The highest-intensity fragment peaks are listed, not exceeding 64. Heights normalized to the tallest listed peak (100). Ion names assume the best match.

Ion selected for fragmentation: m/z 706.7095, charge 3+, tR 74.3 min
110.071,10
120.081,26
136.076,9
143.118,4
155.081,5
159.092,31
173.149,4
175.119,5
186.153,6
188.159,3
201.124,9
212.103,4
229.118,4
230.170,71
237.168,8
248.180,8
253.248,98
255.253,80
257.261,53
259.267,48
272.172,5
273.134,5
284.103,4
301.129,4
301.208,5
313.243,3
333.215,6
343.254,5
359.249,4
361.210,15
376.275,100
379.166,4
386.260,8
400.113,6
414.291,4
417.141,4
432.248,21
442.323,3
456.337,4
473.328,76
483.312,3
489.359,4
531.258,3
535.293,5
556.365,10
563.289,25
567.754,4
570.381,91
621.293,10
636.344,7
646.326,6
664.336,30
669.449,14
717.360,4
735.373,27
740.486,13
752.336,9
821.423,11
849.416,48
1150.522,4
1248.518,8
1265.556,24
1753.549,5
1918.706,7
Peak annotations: Imm-W 159.092 | int. DI-CO 201.124 | int. DI 229.118 | intact tag 230.170 | y2 2+ 237.168 | int. NW-CO 273.134 | int. NW 301.129 | a1 333.215 | y1-NH3 359.249 | b1 361.210 | y1 376.275 | int. WDD 417.141 | b2 432.248 | y2 473.328 | a3 535.293 | b3 563.289 | y3 570.381 | a4 636.344 | b4-H2O 646.326 | b4 664.336 | b5-H2O 717.360 | b5 735.373 | y5 740.486 | a6 821.423 | b6 849.416 | b8 1150.522 | b9-NH3 1248.518 | b9 1265.556
Possible peptides:
  (+229.16)-MAMTANWDDIGIPPK(+229.16), 0.99
Molecular formula: C89[13C]8H154N20[15N]2O26S2
Calculated mass: 2117.1055 Da
Mass error: +0.5 ppm
Explained intensity: 58%
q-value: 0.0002
Residues whose order the peaks leave open: W7-D8, G11-I12

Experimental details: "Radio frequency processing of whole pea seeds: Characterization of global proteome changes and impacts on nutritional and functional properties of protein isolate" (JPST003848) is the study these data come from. Sample from Lathyrus oleraceus subsp. oleraceus. Experimental condition: material: seed protein isolate. Cleaved with trypsin. MS instrument: Q Exactive.